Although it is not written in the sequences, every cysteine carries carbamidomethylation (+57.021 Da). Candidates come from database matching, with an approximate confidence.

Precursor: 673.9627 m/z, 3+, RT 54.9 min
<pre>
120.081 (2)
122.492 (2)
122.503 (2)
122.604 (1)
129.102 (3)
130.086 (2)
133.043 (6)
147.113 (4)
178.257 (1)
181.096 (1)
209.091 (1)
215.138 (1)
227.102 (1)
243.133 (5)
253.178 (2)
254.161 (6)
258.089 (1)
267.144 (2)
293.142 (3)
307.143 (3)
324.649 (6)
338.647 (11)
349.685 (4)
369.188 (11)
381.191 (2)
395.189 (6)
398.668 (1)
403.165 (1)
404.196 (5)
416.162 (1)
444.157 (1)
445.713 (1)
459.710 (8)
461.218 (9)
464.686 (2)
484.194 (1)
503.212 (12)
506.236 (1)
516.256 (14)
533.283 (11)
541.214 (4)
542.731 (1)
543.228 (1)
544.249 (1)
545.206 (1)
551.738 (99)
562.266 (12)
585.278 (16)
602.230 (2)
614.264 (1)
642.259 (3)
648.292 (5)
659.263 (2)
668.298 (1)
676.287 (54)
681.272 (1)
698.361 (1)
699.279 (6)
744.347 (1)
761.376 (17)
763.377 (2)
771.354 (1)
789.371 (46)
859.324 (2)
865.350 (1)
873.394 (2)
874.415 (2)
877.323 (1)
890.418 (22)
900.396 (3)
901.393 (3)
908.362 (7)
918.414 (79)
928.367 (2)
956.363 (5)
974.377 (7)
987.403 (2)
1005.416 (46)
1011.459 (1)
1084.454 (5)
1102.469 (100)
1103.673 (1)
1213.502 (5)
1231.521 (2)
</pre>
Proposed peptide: GLM[+15.9949]CPDHKEEVTHYCK [probable]
Theoretical neutral mass: 2018.8649 Da | Bond coverage: 4 of 15 | From protein: Tripartite motif-containing protein 46 (Trim46, Q7TNM2) | Residues: 224-239 | Measured neutral mass: 2018.866 Da | Residues the ladder does not order: G1-E9, V11-Y14
Ion assignments: y1-H2O 129.102; y1-NH3 130.086; imm(C(cam)) 133.043; y1 147.113; y2 307.143; internal-DHK 381.191; y6-H2O++ 395.189; y6++ 404.196; y7-H2O++ 459.710; b9++ 542.731; prec-NH3+++ 668.298; y6-H2O 789.371; y7-H2O 918.414; b9 1084.454; b10 1213.502

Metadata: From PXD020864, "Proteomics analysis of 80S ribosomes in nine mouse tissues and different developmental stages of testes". The sample was sourced from Mus musculus. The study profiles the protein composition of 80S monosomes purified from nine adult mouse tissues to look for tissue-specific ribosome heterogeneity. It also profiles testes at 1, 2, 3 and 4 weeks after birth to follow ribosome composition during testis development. Sample details: material: brain; time: adult; extract: 80S ribosome (monosome) proteins. Digestion was done with trypsin. For these measurements the instrument was Orbitrap Fusion Lumos and fragmentation was done by HCD.